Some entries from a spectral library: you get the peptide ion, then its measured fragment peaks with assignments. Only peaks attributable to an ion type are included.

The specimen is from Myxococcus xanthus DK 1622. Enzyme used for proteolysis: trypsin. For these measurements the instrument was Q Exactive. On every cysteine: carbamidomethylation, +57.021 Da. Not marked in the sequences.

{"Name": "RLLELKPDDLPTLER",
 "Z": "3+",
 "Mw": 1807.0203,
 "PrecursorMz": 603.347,
 "mzs": [175.119,304.160,328.113,483.289,512.320,528.270,597.410,615.346,625.404,728.425,753.498,843.453,958.470,1055.532],
 "intensities": [986,233,291,107,492,186,117,999,319,114,539,221,193,423],
 "label": ["y1","y2","internal PDD","b8^2","b4","y9^2","a5","y5","b5","y6","b6","y7","y8","y9"]}
Conf.: 99%

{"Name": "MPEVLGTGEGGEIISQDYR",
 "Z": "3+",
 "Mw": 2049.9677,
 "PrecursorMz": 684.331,
 "mzs": [175.118,244.094,326.170,338.182,358.143,439.254,453.209,457.211,570.298,581.266,627.316,668.299,781.382,894.468,914.434,1137.553,1139.512,1157.516],
 "intensities": [125,194,121,692,114,40,117,94,46,177,37,999,884,267,55,36,111,272],
 "label": ["y1","internal GEG","internal PEV","y2","b3","internal PEVL","y3","b4","b5","y4","b6","y5","y6","y7","b9","y10","b12-18","b12"]}
Conf.: 99%